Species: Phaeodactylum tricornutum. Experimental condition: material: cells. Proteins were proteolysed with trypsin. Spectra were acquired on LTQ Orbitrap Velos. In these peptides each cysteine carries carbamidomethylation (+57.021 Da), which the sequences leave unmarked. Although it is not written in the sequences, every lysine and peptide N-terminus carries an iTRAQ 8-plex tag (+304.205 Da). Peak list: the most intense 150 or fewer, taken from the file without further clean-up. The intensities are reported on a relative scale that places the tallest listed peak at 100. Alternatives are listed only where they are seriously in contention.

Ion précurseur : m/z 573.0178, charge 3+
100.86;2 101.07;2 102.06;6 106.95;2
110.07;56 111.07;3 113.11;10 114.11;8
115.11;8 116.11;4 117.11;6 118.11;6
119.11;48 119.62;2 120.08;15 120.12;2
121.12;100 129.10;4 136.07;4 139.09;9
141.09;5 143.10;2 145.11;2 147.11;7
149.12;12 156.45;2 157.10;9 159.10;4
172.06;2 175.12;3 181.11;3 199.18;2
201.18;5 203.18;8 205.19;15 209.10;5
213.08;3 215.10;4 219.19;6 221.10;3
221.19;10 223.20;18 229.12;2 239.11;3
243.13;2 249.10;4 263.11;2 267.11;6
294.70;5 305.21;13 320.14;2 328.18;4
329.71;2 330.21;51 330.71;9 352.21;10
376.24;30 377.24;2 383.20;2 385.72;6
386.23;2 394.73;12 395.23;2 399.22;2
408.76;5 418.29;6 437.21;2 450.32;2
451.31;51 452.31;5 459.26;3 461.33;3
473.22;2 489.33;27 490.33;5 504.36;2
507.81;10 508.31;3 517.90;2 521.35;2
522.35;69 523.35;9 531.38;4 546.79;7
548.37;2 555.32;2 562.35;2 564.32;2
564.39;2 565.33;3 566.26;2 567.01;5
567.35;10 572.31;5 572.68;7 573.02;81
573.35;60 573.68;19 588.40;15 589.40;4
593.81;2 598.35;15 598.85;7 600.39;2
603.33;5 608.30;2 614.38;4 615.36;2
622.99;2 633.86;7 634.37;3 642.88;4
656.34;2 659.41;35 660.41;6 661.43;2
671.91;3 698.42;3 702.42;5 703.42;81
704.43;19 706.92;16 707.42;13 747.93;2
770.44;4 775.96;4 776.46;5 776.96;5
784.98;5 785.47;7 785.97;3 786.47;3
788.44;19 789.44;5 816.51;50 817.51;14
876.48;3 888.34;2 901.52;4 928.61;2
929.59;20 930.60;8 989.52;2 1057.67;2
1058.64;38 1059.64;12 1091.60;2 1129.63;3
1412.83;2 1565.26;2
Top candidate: ALVDLLQ[+0.9840]HAK
Match confidence: 99%
Other candidates: none found
PTMs: deamidation on Q7; Elemental formula: C64[13C]14H133N19[15N]2O21; Calculated mass: 1716.0395 Da; Mass error: -4.6 ppm; Matched intensity: 73%; Bonds covered: 9 of 9; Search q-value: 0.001; Precursor neutral mass: 1716.032 Da
Fragment ions:
- imm. H, 110.07
- imm. H M+1, 111.07
- reporter, 113.11
- reporter, 114.11
- reporter, 115.11
- reporter, 116.11
- reporter, 117.11
- reporter, 118.11
- reporter, 119.11
- reporter, 120.12
- reporter, 121.12
- internal Q[+0.9840]H-CO, 239.11
- internal LQ[+0.9840], 243.13
- internal Q[+0.9840]H, 267.11
- intact tag, 305.21
- internal LVD, 328.18
- y3²⁺, 330.21
- y3²⁺ M+1, 330.71
- b1, 376.24
- y4²⁺, 394.73
- y4²⁺ M+1, 395.23
- y1, 451.31
- y1 M+1, 452.31
- a2, 461.33
- b2, 489.33
- b2 M+1, 490.33
- y6²⁺, 507.81
- y2, 522.35
- y2 M+1, 523.35
- y7²⁺, 565.33
- p-H2O³⁺, 567.01
- p-NH3³⁺, 567.35
- p³⁺, 573.02
- p³⁺ M+1, 573.35
- p³⁺ M+2, 573.68
- b3, 588.40
- b3 M+1, 589.40
- b8²⁺, 598.35
- b8²⁺ M+1, 598.85
- b9²⁺, 633.86
- y3, 659.41
- y3 M+1, 660.41
- b4, 703.42
- b4 M+1, 704.43
- y4-H2O, 770.44
- y4, 788.44
- y4 M+1, 789.44
- b5, 816.51
- b5 M+1, 817.51
- y5, 901.52
- b6, 929.59
- b6 M+1, 930.60
- b7, 1058.64
- b7 M+1, 1059.64
- y7, 1129.63